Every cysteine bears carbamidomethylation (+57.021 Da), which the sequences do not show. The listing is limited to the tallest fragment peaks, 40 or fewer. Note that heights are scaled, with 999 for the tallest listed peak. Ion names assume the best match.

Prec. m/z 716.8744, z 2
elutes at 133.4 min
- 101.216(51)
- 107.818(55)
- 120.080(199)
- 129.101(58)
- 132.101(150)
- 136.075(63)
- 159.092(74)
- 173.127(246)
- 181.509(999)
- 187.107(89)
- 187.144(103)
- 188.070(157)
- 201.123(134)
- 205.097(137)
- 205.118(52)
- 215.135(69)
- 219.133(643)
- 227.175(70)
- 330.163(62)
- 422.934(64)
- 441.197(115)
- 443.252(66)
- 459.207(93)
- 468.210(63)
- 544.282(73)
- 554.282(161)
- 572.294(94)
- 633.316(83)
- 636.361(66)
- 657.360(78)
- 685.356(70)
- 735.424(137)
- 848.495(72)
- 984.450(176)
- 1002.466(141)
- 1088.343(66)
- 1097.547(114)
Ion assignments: {"132.101": "y1", "219.133": "y2", "459.207": "b4", "572.294": "b5", "1002.466": "b9", "201.123": "y2-H2O", "441.197": "b4-H2O", "554.282": "b5-H2O", "984.450": "b9-H2O", "330.163": "int TDL", "443.252": "int TDLL"}
Sequence: ETDLLLDDSLVSI
Chance of being right: 0.90
Other possibilities: n/a
Mods: none; Elemental formula: C62H105N13O25; Theoretical neutral mass: 1431.7345 Da; Precursor error: -0.1 ppm; Share of listed intensity explained: 36%; Bonds covered: 5 of 12; Taxon: Homo sapiens; Precursor neutral mass: 1431.734 Da

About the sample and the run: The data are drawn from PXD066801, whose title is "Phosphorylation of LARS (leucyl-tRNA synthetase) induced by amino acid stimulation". Biological source: Homo sapiens. The study asks which post-translational modifications leucyl-tRNA synthetase (LARS) acquires when cells are stimulated with amino acids, linked to its lysosomal, mTORC1-activating role. FLAG-tagged LARS expressed in HEK293T cells was affinity-purified after 24 h amino acid starvation or after 1 h amino acid restimulation, and the LARS gel band was analysed for phosphorylation. Sample details: strain: HEK293T; material: cells; genotype: overexpression of FLAG-tagged LARS; extract: anti-FLAG affinity purification, in-gel digest of LARS band. Digested with trypsin. Spectrometer: Orbitrap Eclipse.